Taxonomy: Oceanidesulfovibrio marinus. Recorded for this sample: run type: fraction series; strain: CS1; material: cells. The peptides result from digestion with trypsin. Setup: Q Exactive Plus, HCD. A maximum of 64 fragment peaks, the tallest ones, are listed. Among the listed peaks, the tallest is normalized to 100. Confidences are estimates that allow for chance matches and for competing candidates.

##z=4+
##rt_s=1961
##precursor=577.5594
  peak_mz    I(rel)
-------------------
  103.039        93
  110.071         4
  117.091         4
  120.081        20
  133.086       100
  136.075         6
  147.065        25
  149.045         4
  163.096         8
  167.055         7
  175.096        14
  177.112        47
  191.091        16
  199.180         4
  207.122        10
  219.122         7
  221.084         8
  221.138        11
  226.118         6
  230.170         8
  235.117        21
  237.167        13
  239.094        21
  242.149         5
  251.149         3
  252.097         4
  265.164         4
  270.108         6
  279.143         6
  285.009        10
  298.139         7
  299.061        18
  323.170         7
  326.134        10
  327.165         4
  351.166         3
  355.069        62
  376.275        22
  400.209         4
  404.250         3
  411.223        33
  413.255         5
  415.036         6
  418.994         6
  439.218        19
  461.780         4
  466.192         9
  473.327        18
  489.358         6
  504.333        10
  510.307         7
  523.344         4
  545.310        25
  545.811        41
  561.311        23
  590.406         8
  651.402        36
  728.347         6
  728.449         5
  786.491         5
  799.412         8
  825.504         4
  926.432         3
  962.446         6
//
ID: (tmt)-YSM(ox)TFSPQTPPPPGTPK(tmt) - 90%
PTMs: a TMT 6/10/11-plex tag on the N-terminus, oxidation on M3 and a TMT 6/10/11-plex tag on K17 | Mass error: +2.7 ppm | Bond coverage: 8 of 16 | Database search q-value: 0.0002 | Protein match: Glutamate synthase (DQK91_01375, A0A6P1ZLE9) | Position in protein: 79-95 | Taxon: Oceanidesulfovibrio marinus | Order taken from the database: Y1-T4, F5-S6, P7-T9, P13-T15
Matched peaks: 120.08 [imm F], 136.08 [imm Y], 230.17 [cleaved tag], 237.17 [y2++], 376.28 [y1], 404.25 [y6-H2O++], 413.26 [y6++], 461.78 [y7++], 473.33 [y2], 510.31 [y8++], 728.35 [b4], 728.45 [y5], 825.50 [y6], 962.45 [b6]